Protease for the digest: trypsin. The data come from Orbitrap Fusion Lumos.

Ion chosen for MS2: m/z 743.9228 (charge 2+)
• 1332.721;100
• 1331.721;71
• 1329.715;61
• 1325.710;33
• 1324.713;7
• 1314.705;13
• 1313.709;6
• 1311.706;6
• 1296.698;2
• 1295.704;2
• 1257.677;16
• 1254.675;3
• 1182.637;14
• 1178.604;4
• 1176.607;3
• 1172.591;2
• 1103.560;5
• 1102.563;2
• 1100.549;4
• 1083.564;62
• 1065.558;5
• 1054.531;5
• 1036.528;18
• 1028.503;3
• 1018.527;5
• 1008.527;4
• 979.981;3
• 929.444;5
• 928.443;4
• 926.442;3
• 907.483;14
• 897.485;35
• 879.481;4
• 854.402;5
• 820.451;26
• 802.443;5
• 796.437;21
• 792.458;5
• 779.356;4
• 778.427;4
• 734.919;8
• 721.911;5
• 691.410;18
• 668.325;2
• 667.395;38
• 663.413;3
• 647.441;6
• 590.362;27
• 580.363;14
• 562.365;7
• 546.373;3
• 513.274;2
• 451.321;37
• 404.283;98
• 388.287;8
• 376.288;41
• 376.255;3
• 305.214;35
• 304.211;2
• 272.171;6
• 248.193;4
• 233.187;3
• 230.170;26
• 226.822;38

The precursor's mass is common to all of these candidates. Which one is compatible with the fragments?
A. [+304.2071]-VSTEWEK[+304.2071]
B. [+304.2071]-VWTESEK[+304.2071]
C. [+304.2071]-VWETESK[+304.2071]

The peptide is [+304.2071]-VWTESEK[+304.2071] (B). The b and y ions that match come to 6 for A, 12 for B and 8 for C.

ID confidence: firm, 99%
Annotation:
305.214: tag ion
376.288: a1
404.283: b1
451.321: y1
562.365: a2
580.363: y2
590.362: b2
663.413: a3
667.395: y3
691.410: b3
734.919: p-H2O(2+)
778.427: y4-H2O
792.458: a4
796.437: y4
802.443: b4-H2O
820.451: b4
879.481: y5-H2O
897.485: y5
907.483: b5
1008.527: a6
1036.528: b6
1065.558: y6-H2O
1083.564: y6